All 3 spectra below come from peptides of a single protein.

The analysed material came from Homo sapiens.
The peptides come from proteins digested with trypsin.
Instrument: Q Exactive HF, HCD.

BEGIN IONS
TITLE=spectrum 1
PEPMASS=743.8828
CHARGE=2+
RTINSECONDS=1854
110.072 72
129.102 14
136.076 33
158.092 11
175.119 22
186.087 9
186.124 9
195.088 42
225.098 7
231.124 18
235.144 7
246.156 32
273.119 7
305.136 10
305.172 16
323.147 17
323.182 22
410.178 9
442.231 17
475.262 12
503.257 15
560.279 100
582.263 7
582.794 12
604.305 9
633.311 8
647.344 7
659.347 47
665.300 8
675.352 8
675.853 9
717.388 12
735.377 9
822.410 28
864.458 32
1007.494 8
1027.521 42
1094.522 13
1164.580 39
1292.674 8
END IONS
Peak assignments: {"175.12": "y1", "475.26": "y4", "604.31": "y5", "717.39": "y6", "864.46": "y7", "1027.52": "y8", "1164.58": "y9", "582.79": "y9++", "1292.67": "y10", "675.35": "y11++", "195.09": "b2", "323.18": "b3", "442.23": "b7++", "158.09": "y1-NH3", "305.17": "b3-H2O", "186.12": "internal-GK", "110.07": "imm H", "136.08": "imm Y", "675.85": "y11++ isotope"}
Best match: HGKHYFIEVNSR
Est. probability: 99%

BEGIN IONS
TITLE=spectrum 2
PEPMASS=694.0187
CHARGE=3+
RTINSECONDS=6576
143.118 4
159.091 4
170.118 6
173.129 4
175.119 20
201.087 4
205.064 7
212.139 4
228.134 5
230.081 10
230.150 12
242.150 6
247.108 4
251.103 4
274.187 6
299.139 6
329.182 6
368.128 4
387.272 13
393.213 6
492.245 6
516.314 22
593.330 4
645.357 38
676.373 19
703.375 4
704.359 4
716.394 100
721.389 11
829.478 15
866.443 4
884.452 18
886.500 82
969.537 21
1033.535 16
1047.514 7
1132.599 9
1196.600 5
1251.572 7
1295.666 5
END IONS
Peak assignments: {"175.12": "y1", "274.19": "y2", "387.27": "y3", "516.31": "y4", "645.36": "y5", "716.39": "y6", "829.48": "y7", "886.50": "y8", "1033.54": "y9", "1196.60": "y10", "230.15": "b2", "393.21": "b3", "593.33": "b5", "721.39": "b6", "884.45": "b7", "1047.51": "b8", "1251.57": "b10", "969.54": "y9-CH4SO", "1132.60": "y10-CH4SO", "1295.67": "y11-CH4SO", "212.14": "b2-H2O", "703.38": "b6-H2O", "704.36": "b6-NH3", "866.44": "b7-H2O", "201.09": "internal-AE", "205.06": "internal-M(ox)G", "242.15": "internal-LQ", "251.10": "internal-YS", "329.18": "internal-SLQ", "368.13": "internal-YM(ox)G", "492.25": "internal-YSLQ"}
Best match: TKYSLQYYM(ox)GLAEELVR
Est. probability: 99%

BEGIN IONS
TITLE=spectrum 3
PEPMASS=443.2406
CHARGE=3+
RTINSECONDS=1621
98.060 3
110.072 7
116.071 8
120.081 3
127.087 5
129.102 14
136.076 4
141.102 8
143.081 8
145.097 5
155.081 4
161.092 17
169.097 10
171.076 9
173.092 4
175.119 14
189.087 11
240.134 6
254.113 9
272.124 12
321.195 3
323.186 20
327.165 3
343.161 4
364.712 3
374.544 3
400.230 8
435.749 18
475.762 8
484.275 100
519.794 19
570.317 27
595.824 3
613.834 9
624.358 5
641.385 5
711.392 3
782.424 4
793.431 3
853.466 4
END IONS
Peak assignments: {"175.12": "y1", "641.39": "y5", "321.20": "y5++", "364.71": "y6++", "400.23": "y7++", "435.75": "y8++", "484.28": "y9++", "519.79": "y10++", "570.32": "y11++", "613.83": "y12++", "189.09": "b2", "624.36": "y5-NH3", "711.39": "y6-NH3", "782.42": "y7-NH3", "853.47": "y8-NH3", "475.76": "y9-NH3++", "171.08": "b2-H2O", "272.12": "b3-H2O", "343.16": "b4-H2O", "161.09": "a2", "141.10": "internal-AP-CO", "143.08": "internal-AA", "145.10": "internal-TA-CO", "155.08": "internal-TA-H2O", "169.10": "internal-AP", "173.09": "internal-TA", "240.13": "internal-APA", "327.17": "internal-PAAS"}
Best match: TSTAPAASPNVRR
Est. probability: 99%

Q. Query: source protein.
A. Pyruvate carboxylase, mitochondrial (PC, P11498).

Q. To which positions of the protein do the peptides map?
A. TSTAPAASPNVRR (19-31), HGKHYFIEVNSR (317-328), TKYSLQYYMGLAEELVR (716-732).

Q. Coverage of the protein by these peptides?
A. 42 of 1178 amino acid residues (4%).